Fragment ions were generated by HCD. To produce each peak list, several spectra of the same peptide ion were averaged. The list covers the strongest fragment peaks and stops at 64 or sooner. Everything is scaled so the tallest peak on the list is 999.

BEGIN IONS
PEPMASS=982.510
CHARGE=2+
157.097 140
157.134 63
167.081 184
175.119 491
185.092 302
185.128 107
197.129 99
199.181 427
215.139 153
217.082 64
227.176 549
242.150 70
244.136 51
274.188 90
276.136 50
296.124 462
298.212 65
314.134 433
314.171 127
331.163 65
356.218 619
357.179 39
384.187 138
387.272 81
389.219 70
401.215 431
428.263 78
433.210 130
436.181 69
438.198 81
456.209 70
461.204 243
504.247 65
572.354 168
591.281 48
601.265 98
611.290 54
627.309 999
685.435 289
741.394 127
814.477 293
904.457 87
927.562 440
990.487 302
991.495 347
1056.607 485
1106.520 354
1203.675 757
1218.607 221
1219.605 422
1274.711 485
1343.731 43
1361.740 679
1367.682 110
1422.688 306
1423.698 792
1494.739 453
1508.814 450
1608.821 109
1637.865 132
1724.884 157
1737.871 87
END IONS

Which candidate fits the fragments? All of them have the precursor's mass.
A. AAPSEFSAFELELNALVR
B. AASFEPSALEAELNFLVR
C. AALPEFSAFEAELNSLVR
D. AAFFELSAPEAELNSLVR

A
Count of matched b and y ions: 15 for A, 6 for B, 3 for C and 3 for D.

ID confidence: 99%
What each peak is: y1 at 175.119, y2 at 274.188, y3 at 387.272, y5 at 572.354, y6 at 685.435, y7 at 814.477, y8 at 927.562, y9 at 1056.607, y10 at 1203.675, y11 at 1274.711, y12 at 1361.740, y13 at 1508.814, y14 at 1637.865, y15 at 1724.884, b5 at 456.209, y12-H2O at 1343.731, b5-H2O at 438.198, int PSE-H2O at 296.124, int PSE at 314.134, int LEL at 356.218, int ELN at 357.179, int PSEF at 461.204